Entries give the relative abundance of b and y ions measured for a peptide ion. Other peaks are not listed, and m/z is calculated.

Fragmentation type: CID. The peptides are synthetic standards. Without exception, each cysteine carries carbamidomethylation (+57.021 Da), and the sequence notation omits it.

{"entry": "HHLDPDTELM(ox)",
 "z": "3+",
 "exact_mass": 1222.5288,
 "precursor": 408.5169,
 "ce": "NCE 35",
 "ions": {"166.053": [0.65, "y1"], "252.122": [0.25, "b4++"], "275.125": [0.04, "b2"], "279.137": [0.32, "y2"], "300.648": [0.01, "b5++"], "358.162": [0.12, "b6++"], "473.207": [1.00, "b8++"], "503.236": [0.29, "b4"], "509.228": [0.02, "y4"], "529.749": [0.91, "b9++"], "543.742": [0.02, "y9++"], "715.316": [0.04, "b6"], "721.307": [0.05, "y6"], "816.363": [0.02, "b7"], "945.406": [0.23, "b8"]}}

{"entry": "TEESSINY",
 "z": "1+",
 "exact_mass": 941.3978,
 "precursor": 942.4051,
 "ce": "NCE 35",
 "ions": {"296.124": [0.07, "y2"], "360.140": [0.21, "b3"], "409.208": [0.05, "y3"], "447.172": [0.18, "b4"], "496.240": [0.09, "y4"], "534.204": [0.21, "b5"], "583.272": [0.23, "y5"], "647.288": [1.00, "b6"], "712.315": [0.32, "y6"], "761.331": [0.68, "b7"]}}

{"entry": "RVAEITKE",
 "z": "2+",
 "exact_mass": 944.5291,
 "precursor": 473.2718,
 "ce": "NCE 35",
 "ions": {"148.060": [0.04, "y1"], "245.647": [0.02, "y4++"], "276.155": [0.16, "y2"], "327.214": [0.02, "b3"], "335.698": [0.03, "b6++"], "377.203": [0.09, "y3"], "395.221": [0.21, "y7++"], "399.745": [0.08, "b7++"], "456.257": [0.35, "b4"], "490.287": [0.10, "y4"], "569.341": [0.39, "b5"], "670.388": [1.00, "b6"], "789.435": [0.01, "y7"], "798.483": [0.17, "b7"]}}

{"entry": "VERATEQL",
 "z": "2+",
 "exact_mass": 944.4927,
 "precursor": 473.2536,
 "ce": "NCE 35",
 "ions": {"229.118": [0.07, "b2"], "260.160": [0.13, "y2"], "343.677": [0.07, "b6++"], "359.198": [0.03, "y6++"], "385.219": [0.14, "b3"], "389.203": [0.07, "y3"], "407.706": [1.00, "b7++"], "423.719": [0.05, "y7++"], "456.257": [0.35, "b4"], "490.251": [0.04, "y4"], "557.304": [0.13, "b5"], "561.288": [0.04, "y5"], "686.347": [0.36, "b6"], "717.389": [0.11, "y6"], "814.405": [0.29, "b7"], "846.432": [0.02, "y7"]}}

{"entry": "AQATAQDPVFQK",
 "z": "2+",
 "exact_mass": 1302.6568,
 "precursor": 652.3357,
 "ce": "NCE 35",
 "ions": {"200.103": [0.18, "b2"], "271.140": [0.21, "b3"], "275.171": [0.10, "y2"], "372.188": [0.18, "b4"], "422.240": [0.39, "y3"], "443.225": [0.28, "b5"], "466.745": [0.04, "y8++"], "517.269": [0.02, "y9++"], "521.308": [0.02, "y4"], "552.788": [0.44, "y10++"], "571.283": [0.24, "b6"], "616.817": [0.13, "y11++"], "618.361": [0.91, "y5"], "686.310": [0.46, "b7"], "733.388": [0.73, "y6"], "783.363": [0.01, "b8"], "861.446": [0.70, "y7"], "882.432": [0.29, "b9"], "932.484": [0.59, "y8"], "1029.500": [0.25, "b10"], "1033.531": [0.79, "y9"], "1104.568": [1.00, "y10"], "1157.559": [0.21, "b11"]}}

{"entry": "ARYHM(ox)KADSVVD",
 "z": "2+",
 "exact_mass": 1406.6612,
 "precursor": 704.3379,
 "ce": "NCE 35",
 "ions": {"228.146": [0.01, "b2"], "233.113": [0.02, "y2"], "419.214": [0.02, "y4"], "437.721": [0.02, "b7++"], "495.235": [0.06, "b8++"], "528.268": [0.11, "b4"], "538.751": [0.08, "b9++"], "588.285": [0.63, "b10++"], "637.819": [1.00, "b11++"], "675.303": [0.07, "b5"], "733.373": [0.02, "y7"], "803.398": [0.05, "b6"], "874.435": [0.04, "b7"], "880.408": [0.02, "y8"], "989.462": [0.09, "b8"], "1175.563": [0.02, "b10"]}}

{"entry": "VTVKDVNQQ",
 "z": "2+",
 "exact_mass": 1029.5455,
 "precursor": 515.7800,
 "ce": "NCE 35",
 "ions": {"147.076": [0.05, "y1"], "201.123": [0.21, "b2"], "275.135": [0.13, "y2"], "300.192": [0.03, "b3"], "378.716": [0.03, "b7++"], "389.178": [0.43, "y3"], "415.722": [0.11, "y7++"], "428.287": [0.31, "b4"], "442.745": [0.36, "b8++"], "466.246": [0.11, "y8++"], "488.246": [0.08, "y4"], "543.314": [0.05, "b5"], "603.273": [0.44, "y5"], "642.382": [0.61, "b6"], "731.368": [0.33, "y6"], "756.425": [0.51, "b7"], "830.437": [0.66, "y7"], "884.484": [1.00, "b8"], "931.484": [0.07, "y8"]}}

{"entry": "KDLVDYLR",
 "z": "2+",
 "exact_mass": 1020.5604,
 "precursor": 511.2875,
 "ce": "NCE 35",
 "ions": {"175.119": [0.06, "y1"], "244.129": [0.10, "b2"], "288.203": [0.06, "y2"], "357.213": [0.07, "b3"], "451.266": [0.50, "y3"], "456.282": [0.07, "b4"], "566.293": [0.42, "y4"], "571.309": [0.25, "b5"], "665.362": [0.36, "y5"], "734.372": [0.02, "b6"], "778.446": [0.52, "y6"], "847.456": [0.05, "b7"], "893.473": [1.00, "y7"]}}

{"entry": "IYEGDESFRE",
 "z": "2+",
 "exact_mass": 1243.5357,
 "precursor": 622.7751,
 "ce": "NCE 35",
 "ions": {"277.155": [0.29, "b2"], "304.162": [0.06, "y2"], "406.197": [0.11, "b3"], "451.230": [0.07, "y3"], "463.219": [0.02, "b4"], "484.701": [0.05, "y8++"], "538.262": [0.18, "y4"], "549.249": [0.14, "b9++"], "566.233": [0.16, "y9++"], "578.246": [0.10, "b5"], "667.305": [0.12, "y5"], "707.288": [0.05, "b6"], "782.332": [0.10, "y6"], "794.320": [0.03, "b7"], "839.353": [0.49, "y7"], "941.389": [0.03, "b8"], "968.396": [1.00, "y8"], "1097.490": [0.03, "b9"], "1131.459": [0.08, "y9"]}}

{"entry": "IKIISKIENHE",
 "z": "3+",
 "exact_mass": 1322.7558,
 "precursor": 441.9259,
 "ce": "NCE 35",
 "ions": {"148.060": [0.01, "y1"], "242.186": [0.10, "b2"], "285.119": [0.02, "y2"], "321.148": [0.05, "y5++"], "342.244": [0.04, "b6++"], "355.270": [0.05, "b3"], "385.196": [0.04, "y6++"], "399.162": [0.17, "y3"], "428.712": [0.04, "y7++"], "463.308": [0.02, "b8++"], "468.354": [0.06, "b4"], "485.254": [0.25, "y8++"], "520.329": [0.01, "b9++"], "528.205": [0.05, "y4"], "541.796": [1.00, "y9++"], "555.386": [0.06, "b5"], "588.859": [0.06, "b10++"], "605.843": [0.13, "y10++"], "641.289": [0.06, "y5"], "683.481": [0.03, "b6"], "769.384": [0.01, "y6"], "856.416": [0.06, "y7"]}}

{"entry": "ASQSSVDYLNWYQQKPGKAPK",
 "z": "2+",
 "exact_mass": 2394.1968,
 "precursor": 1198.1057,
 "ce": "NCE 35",
 "ions": {"374.167": [0.02, "b4"], "443.298": [0.04, "y4"], "461.199": [0.03, "b5"], "500.319": [0.05, "y5"], "560.267": [0.08, "b6"], "572.827": [0.02, "y10++"], "597.372": [1.00, "y6"], "665.867": [0.03, "y11++"], "675.294": [0.14, "b7"], "722.888": [0.04, "y12++"], "725.467": [0.35, "y7"], "779.430": [0.03, "y13++"], "838.358": [0.12, "b8"], "853.525": [0.14, "y8"], "860.962": [0.62, "y14++"], "899.923": [0.03, "b15++"], "918.476": [0.23, "y15++"], "948.450": [0.05, "b16++"], "951.442": [0.17, "b9"], "968.010": [0.11, "y16++"], "981.584": [0.24, "y9"], "1011.526": [0.17, "y17++"], "1041.008": [0.04, "b18++"], "1055.042": [0.32, "y18++"], "1065.485": [0.11, "b10"], "1076.526": [0.41, "b19++"], "1119.071": [0.05, "y19++"], "1125.053": [0.10, "b20++"], "1144.647": [0.79, "y10"], "1162.587": [0.16, "y20++"], "1251.564": [0.28, "b11"], "1330.727": [0.50, "y11"], "1414.627": [0.12, "b12"], "1444.770": [0.76, "y12"], "1542.686": [0.12, "b13"], "1557.854": [0.46, "y13"], "1670.745": [0.23, "b14"], "1720.917": [0.77, "y14"], "1798.839": [0.34, "b15"], "1835.944": [0.28, "y15"], "1895.892": [0.05, "b16"], "1935.012": [0.07, "y16"], "1952.914": [0.02, "b17"]}}

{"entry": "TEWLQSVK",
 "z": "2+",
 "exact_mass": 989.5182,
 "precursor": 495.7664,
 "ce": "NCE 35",
 "ions": {"231.098": [0.59, "b2"], "333.213": [0.40, "y3"], "380.721": [0.17, "y6++"], "417.177": [0.04, "b3"], "445.243": [0.02, "y7++"], "461.272": [0.01, "y4"], "530.261": [0.04, "b4"], "574.356": [0.01, "y5"], "658.320": [0.57, "b5"], "760.435": [1.00, "y6"], "889.478": [0.02, "y7"]}}